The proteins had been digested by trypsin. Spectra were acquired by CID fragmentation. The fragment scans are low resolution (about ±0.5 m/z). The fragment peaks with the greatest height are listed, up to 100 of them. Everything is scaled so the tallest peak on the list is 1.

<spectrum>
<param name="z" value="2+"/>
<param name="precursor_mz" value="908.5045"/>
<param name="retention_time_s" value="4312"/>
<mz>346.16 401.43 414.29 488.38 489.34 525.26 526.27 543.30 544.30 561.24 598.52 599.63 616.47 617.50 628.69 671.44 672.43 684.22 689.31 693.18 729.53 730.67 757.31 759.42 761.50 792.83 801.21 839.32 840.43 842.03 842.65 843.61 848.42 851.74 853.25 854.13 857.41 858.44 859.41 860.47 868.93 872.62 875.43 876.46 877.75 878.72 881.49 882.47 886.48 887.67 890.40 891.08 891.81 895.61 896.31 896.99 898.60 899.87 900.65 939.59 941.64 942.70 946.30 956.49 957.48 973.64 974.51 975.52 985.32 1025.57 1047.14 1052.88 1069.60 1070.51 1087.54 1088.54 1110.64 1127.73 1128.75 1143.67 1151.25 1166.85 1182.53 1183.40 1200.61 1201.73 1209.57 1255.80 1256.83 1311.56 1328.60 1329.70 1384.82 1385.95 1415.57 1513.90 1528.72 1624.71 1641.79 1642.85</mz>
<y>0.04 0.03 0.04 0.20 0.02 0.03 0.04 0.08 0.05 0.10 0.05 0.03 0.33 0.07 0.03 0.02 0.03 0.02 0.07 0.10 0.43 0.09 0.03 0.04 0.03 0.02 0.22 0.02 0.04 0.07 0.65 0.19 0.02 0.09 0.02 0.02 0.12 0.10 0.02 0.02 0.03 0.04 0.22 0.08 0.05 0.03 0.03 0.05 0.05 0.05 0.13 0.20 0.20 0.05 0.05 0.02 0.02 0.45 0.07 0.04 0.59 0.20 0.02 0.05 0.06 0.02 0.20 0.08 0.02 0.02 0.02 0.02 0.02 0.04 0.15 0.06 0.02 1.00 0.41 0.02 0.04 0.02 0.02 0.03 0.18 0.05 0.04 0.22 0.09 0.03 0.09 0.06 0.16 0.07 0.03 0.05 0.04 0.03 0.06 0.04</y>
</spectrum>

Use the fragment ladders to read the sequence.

Precursor at m/z 908.5045 and 2+, hence neutral mass 1814.994 Da.

Series: y; read from: C-terminus; start: water plus a proton (19.018):
y(n) 401.43: +382.41 = a stretch that the mass alone does not identify
y(n) 488.38: +86.95 = S
y(n) 616.47: +128.09 = K/Q
y(n) 729.53: +113.06 = L/I
y(n) 842.65: +113.12 = L/I
y(n) 941.64: +98.99 = V
y(n) 1127.73: +186.09 = W
y(n) 1255.80: +128.07 = K/Q
y(n) 1384.82: +129.02 = E
y(n) 1513.90: +129.08 = E
Remaining mass between the last y ion and MH+: 302.10 = a stretch that the mass alone does not identify

Here is the b series, read from the N-terminus and starting from a proton (1.007):
b(n) 561.24: +560.23 = a stretch that the mass alone does not identify
b(n) 689.31: +128.07 = K/Q
b(n) 875.43: +186.12 = W
b(n) 974.51: +99.08 = V
b(n) 1087.54: +113.03 = L/I
b(n) 1200.61: +113.07 = L/I
b(n) 1328.60: +127.99 = K/Q

Reading, N- to C-terminus: [302.10]EE(K/Q)WVLL(K/Q)S[382.41] (unresolved stretches are given as masses). L is written for L/I.

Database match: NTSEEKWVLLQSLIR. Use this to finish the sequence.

NTS accounts for the 302.10 gap (calc. 302.123).
LIR accounts for the 382.41 gap (calc. 382.269).
Total: 1814.989 Da calculated, 1814.994 Da from the precursor.

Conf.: 99%
Peak identities:
mz,ion
1127.73,y9
842.65,y7
941.64,y8
899.87,precursor-H2O++
729.53,y6
1128.75,y9 isotope
616.47,y5
875.43,b7
1255.80,y10
801.21,y13++
974.51,b8
488.38,y4
942.70,y8 isotope
843.61,y7 isotope
1200.61,b10
1384.82,y11
1087.54,b9
857.41,b7-H2O
693.18,y11++
561.24,b5
1328.60,b11
1256.83,y10 isotope
730.67,y6 isotope
851.74,y14++
876.46,b7 isotope
543.30,b5-H2O
975.52,b8 isotope
689.31,b6
617.50,y5 isotope
1385.95,y11 isotope
1088.54,b9 isotope
957.48,b8-NH3
1329.70,b11 isotope
1201.73,b10 isotope
956.49,b8-H2O
1513.90,y12
414.29,b4-H2O
1070.51,b9-NH3
672.43,b6-NH3
401.43,y3
671.44,b6-H2O
489.34,y4 isotope
1069.60,b9-H2O